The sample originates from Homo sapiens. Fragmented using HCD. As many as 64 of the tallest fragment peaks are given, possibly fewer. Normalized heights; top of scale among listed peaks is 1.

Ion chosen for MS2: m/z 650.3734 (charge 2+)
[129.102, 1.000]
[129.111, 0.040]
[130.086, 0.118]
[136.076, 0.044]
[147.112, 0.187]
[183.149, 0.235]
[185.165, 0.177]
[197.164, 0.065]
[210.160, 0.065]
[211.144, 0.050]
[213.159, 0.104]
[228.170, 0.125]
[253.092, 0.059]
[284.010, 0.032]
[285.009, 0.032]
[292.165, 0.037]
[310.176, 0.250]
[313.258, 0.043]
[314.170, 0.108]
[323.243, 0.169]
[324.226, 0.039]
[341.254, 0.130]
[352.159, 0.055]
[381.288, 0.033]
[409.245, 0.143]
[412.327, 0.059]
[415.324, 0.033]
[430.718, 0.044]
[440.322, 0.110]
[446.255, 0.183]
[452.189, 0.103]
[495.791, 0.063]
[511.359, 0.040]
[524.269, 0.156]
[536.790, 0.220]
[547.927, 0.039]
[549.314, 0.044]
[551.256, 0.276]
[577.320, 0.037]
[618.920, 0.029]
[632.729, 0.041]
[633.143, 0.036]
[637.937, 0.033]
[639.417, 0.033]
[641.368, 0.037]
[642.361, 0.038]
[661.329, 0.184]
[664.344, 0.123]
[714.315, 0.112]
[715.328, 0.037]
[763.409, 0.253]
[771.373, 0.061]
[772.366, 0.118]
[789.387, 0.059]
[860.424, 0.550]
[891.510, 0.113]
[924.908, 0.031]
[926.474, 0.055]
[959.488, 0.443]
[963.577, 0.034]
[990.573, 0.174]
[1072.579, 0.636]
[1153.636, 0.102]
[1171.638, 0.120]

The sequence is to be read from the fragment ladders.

Precursor m/z 650.3734 at 2+ works out to 1298.732 Da neutral mass.

Take water plus a proton (19.018) as the start and read the y series from the C-terminus:
y1 147.112: +128.094 = K
y2 310.176: +163.064 = Y
y3 409.245: +99.069 = V
y4 524.269: +115.024 = D
y5 661.329: +137.060 = H
y6 789.387: +128.058 = Q
y7 860.424: +71.037 = A
y8 959.488: +99.064 = V
y9 1072.579: +113.091 = L/I
y10 1171.638: +99.059 = V
What remains between the final y ion and the whole peptide (MH+)? 128.10 = K

b series | from N-terminus | start H+ (1.007):
b2 228.170: +227.163 = a gap, perhaps K + V
b3 341.254: +113.084 = L/I
b4 440.322: +99.068 = V
b5 511.359: +71.037 = A
b6 639.417: +128.058 = Q
b8 891.510: +252.093 = a gap, perhaps D + H
b9 990.573: +99.063 = V
b10 1153.636: +163.063 = Y
Gap from the last b ion to MH+ - H2O: 128.09 = K

KVLVAQHDVYK, calculated mass 1298.735 Da, is the peptide that was matched. Note that the steps do not separate L from I.

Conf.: 99%
Fragment ions: [(129.102, "y1-18"), (1072.579, "y9"), (860.424, "y7"), (959.488, "y8"), (310.176, "y2"), (536.790, "y9^2"), (147.112, "y1"), (661.329, "y5"), (446.255, "b8^2"), (185.165, "internal VL-28"), (990.573, "b9"), (323.243, "b3-18"), (524.269, "y4"), (409.245, "y3"), (341.254, "b3"), (228.170, "b2"), (1171.638, "y10"), (130.086, "y1-17"), (772.366, "y6-17"), (891.510, "b8"), (440.322, "b4"), (213.159, "internal VL"), (452.189, "internal AQHD"), (1153.636, "b10"), (210.160, "b2-18"), (495.791, "b9^2"), (771.373, "y6-18"), (789.387, "y6"), (412.327, "a4"), (253.092, "internal HD"), (352.159, "internal HDV"), (211.144, "b2-17"), (430.718, "y7^2"), (136.076, "imm(Y)"), (313.258, "a3"), (511.359, "b5"), (324.226, "b3-17"), (641.368, "precursor-18^2"), (292.165, "y2-18"), (577.320, "b10^2"), (639.417, "b6")]